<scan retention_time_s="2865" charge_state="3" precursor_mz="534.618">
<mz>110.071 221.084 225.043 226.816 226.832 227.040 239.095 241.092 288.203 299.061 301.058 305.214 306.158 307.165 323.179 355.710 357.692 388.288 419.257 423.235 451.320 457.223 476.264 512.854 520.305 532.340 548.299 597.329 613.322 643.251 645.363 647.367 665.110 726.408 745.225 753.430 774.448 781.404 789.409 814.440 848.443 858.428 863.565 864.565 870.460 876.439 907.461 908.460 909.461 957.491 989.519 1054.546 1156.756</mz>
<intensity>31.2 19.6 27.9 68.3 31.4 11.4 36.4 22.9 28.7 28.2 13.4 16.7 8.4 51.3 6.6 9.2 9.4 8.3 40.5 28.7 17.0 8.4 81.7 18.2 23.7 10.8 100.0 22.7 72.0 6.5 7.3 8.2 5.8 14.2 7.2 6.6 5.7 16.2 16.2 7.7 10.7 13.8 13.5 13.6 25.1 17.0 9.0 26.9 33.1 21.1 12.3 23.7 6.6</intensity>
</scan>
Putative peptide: (tmtpro)-NEPSGSLHGLMR
Match confidence: secure
Formula: C61[13C]7H113N19[15N]2O21S; Monoisotopic mass: 1600.8316 Da; Matched intensity: 49%; Backbone bonds with an ion: 9 of 11; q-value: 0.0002; Observed mass: 1600.832 Da
Peak labels: y2 306.158, y4 476.264, y5 613.322, y5^2 307.165, y6 726.408, y8 870.460, y9 957.491, y10 1054.546, b1 419.257, b2 548.299, b5 789.409, b6 876.439, b7 989.519, b6-18 858.428, a2 520.305, a6 848.443, imm H 110.071, intact tag 305.214

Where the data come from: The sample was digested using trypsin. Run on Orbitrap Fusion Lumos.